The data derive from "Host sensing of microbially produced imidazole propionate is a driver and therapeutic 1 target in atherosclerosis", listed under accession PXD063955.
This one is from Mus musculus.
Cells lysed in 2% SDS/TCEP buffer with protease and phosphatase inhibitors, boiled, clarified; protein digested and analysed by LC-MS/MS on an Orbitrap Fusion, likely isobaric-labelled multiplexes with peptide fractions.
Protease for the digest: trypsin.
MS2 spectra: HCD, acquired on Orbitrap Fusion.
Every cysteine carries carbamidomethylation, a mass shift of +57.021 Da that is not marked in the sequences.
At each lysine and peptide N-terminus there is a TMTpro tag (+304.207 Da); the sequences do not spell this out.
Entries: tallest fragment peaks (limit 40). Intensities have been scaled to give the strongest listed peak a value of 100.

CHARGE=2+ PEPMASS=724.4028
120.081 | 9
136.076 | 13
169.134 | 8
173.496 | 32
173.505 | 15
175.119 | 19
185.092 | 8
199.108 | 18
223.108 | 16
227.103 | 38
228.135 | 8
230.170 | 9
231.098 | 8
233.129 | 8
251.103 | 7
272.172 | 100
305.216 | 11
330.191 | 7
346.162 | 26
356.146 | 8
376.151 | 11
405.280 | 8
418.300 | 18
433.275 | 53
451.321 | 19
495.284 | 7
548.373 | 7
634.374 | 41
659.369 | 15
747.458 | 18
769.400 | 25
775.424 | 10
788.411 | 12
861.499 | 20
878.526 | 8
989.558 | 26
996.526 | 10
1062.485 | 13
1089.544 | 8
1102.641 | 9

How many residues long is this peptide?
10 residues.

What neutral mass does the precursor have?
1446.791 Da, i.e. (m/z − 1.00728) × 2.

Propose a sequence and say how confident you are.
LTDINQLPET
Assignment confidence: very high, 99%

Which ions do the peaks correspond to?
346.162 -> y3+; 418.300 -> b1+; 634.374 -> b3+; 747.458 -> b4+; 861.499 -> b5+; 989.558 -> b6+; 1102.641 -> b7+; 231.098 -> y2-H2O+; 305.216 -> whole tag
Apparently also in the isolation window: QPEECNLNLPVWDPR/3 at m/z 724.37, with 175.119 -> y1+; 272.172 -> y2+; 659.369 -> b3+; 769.400 -> y6+; 788.411 -> b4+; 996.526 -> y8+; 1062.485 -> b6+